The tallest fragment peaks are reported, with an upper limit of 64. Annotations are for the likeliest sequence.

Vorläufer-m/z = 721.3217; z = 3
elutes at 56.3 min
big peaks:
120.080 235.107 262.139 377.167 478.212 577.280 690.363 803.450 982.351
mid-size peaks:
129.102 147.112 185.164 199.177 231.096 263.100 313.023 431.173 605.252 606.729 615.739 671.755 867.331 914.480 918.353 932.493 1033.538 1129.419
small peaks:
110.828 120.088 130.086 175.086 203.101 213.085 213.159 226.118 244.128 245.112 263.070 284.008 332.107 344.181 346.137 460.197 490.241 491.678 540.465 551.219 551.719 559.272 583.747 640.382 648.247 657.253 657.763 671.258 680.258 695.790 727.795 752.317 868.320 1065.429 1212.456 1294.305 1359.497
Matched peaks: 147.11 y1+; 262.14 y2+; 377.17 y3+; 478.21 y4+; 577.28 y5+; 690.36 y6+; 803.45 y7+; 932.49 y8+; 1033.54 y9+; 263.10 b2+; 490.24 b4+; 867.33 b7+; 982.35 b8+; 491.68 b8++; 1129.42 b9+; 615.74 b10++; 1359.50 b11+; 680.26 b11++; 129.10 y1-H2O+; 130.09 y1-NH3+; 244.13 y2-H2O+; 245.11 y2-NH3+; 460.20 y4-H2O+; 231.10 y4-NH3++; 559.27 y5-H2O+; 914.48 y8-H2O+; 918.35 b8-CH4SO+; 1065.43 b9-CH4SO+; 1212.46 b10-H2O+; 606.73 b10-H2O++; 671.26 b11-H2O++; 671.76 b11-NH3++; 727.80 b12-H2O++; 235.11 a2+; 185.16 internal IV-CO; 213.16 internal IV; 263.07 internal DM(ox); 332.11 internal TDD; 344.18 internal TEL; 431.17 internal VTDD; 120.08 imm F
First choice: DFARDDM(ox)DFTELIVTDDK (very high, 99%)
Modifications: oxidation on M7
Elemental formula: C92H140N22O36S
Precursor error: -4.1 ppm
Intensity explained: 86%
Backbone bonds with an ion: 13 of 17
Observed mass: 2160.943 Da

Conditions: The biological material was derived from Homo sapiens. The protease used was trypsin. Spectra were acquired by HCD fragmentation.